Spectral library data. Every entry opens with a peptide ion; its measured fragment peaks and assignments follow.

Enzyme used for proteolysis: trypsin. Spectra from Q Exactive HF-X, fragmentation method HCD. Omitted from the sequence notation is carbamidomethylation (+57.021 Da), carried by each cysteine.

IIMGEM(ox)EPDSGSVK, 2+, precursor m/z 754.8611
```text
• 104.055/4 [imm M]
• 129.104/5 [y(1)-H2O+]
• 147.115/6 [y(1)+]
• 173.131/3
• 175.093/2
• 199.183/23 [a(2)+]
• 201.127/2
• 203.087/3
• 210.028/12
• 227.178/20 [b(2)+]
• 242.154/4
• 260.200/10
• 261.130/2
• 277.089/2
• 283.115/3
• 311.110/19
• 313.195/2
• 318.115/2 [internal MGE]
• 318.150/6
• 332.131/3
• 334.112/2 [internal GEM(ox)]
• 354.152/3
• 373.285/11
• 382.148/42
• 403.239/3
• 431.236/12
• 444.323/7
• 467.238/12
• 477.276/5 [y(5)+]
• 483.222/2 [y(9)++]
• 495.233/38
• 544.323/4
• 567.791/2
• 580.325/5
• 594.201/2
• 608.319/10
• 609.773/2 [y(12)-CH4SO++]
• 632.768/2 [y(12)-H2O++]
• 641.776/13 [y(12)++]
• 663.403/9
• 669.350/2
• 689.356/15 [y(7)+]
• 690.429/100
• 698.318/2 [y(13)++]
• 707.299/4
• 736.417/4
• 746.389/2
• 818.403/5 [y(8)+]
• 907.464/9
• 935.495/6
• 946.477/2
• 965.438/5 [y(9)+]
• 970.604/2
• 1021.507/2
• 1053.492/3
• 1087.508/3 [y(11)-CH4SO+]
• 1094.474/2 [y(10)+]
• 1108.540/3
• 1151.503/11 [y(11)+]
• 1152.527/5
• 1179.580/2
• 1218.545/4 [y(12)-CH4SO+]
• 1266.570/2
• 1282.543/11 [y(12)+]
```
Probability correct: 0.99